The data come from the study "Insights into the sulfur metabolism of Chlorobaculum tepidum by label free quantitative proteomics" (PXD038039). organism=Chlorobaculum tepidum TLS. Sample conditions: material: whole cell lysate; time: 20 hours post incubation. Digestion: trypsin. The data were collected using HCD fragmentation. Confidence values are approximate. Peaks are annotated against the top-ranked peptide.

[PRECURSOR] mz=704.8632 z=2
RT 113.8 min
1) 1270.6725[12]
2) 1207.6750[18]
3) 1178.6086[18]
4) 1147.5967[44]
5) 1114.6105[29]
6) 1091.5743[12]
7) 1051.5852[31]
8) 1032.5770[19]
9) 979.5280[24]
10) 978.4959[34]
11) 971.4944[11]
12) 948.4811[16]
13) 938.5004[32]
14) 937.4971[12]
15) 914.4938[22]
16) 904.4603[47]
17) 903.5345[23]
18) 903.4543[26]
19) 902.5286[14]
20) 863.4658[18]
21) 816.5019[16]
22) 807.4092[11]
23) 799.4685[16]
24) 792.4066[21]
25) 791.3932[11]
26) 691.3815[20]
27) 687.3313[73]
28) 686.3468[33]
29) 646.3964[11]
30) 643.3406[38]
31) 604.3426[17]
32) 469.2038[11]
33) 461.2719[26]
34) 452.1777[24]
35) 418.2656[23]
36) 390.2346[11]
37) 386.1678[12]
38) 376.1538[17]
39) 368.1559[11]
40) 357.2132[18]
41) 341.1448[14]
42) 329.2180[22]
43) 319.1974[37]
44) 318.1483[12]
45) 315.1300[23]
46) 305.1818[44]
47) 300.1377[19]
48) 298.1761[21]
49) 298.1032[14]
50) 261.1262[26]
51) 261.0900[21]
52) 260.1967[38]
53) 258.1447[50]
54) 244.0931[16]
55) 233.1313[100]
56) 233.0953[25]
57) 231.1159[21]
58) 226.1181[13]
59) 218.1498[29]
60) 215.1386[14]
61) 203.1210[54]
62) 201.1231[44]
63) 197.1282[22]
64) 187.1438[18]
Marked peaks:
ion	m/z
y2	260.1967
y6	691.3815
y8	863.4658
y9	978.4959
y10	1091.5743
y11	1178.6086
b2	231.1159
b3	318.1483
y8-CH4SO	799.4685
y9-CH4SO	914.4938
y11-CH4SO	1114.6105
b3-H2O	300.1377
a2	203.1210
Leading candidate: VMSIDATGLNM(ox)LK - high, 99%
Calculated monoisotopic mass: 1407.7102 Da
Precursor error: +1.2 ppm
Matched intensity: 20%
Bonds covered: 6 of 12
Protein match: Sulfate transporter family protein (CT0714, Q8KEH5)
Position in protein: 519-531
Taxon: Chlorobaculum tepidum
Residues whose order the peaks leave open: V1-M2, A6-T7, G8-M11, L12-K13
Another precursor seems to contribute: M(ox)LDESGLNLISAK, charge 2, m/z 703.86; its peaks: y2 218.1498, b2 261.1262, y3 305.1818, b3 376.1538, y4 418.2656, y9 902.5286